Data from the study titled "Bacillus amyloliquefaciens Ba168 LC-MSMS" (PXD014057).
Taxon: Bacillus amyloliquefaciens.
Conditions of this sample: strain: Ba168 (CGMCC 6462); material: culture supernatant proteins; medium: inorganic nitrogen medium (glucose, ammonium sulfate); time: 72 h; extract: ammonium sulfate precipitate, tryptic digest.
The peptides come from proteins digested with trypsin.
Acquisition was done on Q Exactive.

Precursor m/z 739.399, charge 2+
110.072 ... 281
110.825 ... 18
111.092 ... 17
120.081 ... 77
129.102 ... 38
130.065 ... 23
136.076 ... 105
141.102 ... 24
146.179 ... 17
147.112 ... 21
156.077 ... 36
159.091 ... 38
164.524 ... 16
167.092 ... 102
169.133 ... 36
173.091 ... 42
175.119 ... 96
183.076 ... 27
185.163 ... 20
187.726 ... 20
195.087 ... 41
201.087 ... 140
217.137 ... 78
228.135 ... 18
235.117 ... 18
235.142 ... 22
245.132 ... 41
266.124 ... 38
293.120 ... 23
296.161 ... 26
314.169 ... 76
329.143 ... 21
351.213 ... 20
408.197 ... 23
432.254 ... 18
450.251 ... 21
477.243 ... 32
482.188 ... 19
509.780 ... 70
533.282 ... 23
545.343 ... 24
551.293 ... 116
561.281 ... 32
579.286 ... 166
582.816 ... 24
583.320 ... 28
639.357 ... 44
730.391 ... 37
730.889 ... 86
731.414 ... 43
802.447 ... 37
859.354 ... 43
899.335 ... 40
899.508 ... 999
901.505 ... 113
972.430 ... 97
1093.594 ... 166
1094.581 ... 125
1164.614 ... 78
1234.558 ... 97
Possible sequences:
1. EALAGHPAWLSGLR, confident, 99%
Intensity explained: 69%
Cleavages seen: 9 of 13
Source protein: Adenosine 5'-phosphosulfate reductase (cysH, A0AAP4DIN1)
Position in protein: 131-144
Protein's organism: Bacillus amyloliquefaciens
Observed mass: 1476.783 Da
Annotated peaks:
  110.072 Imm-H
  159.091 Imm-W
  167.092 int. GH-CO
  173.091 a2
  175.119 y1
  183.076 b2-H2O
  195.087 int. GH
  201.087 b2
  235.117 int. HP
  266.124 int. AGH
  296.161 b3-H2O
  314.169 b3
  432.254 y4
  450.251 y8++
  509.780 y9-H2O++
  545.343 y5
  551.293 a6
  561.281 b6-H2O
  579.286 b6
  582.816 y11++
  583.320 y11++ 13C
  639.357 y12++
  730.391 precursor-H2O++
  730.889 precursor-NH3++
  731.414 y6
  802.447 y7
  899.508 y8
  1093.594 y10
  1164.614 y11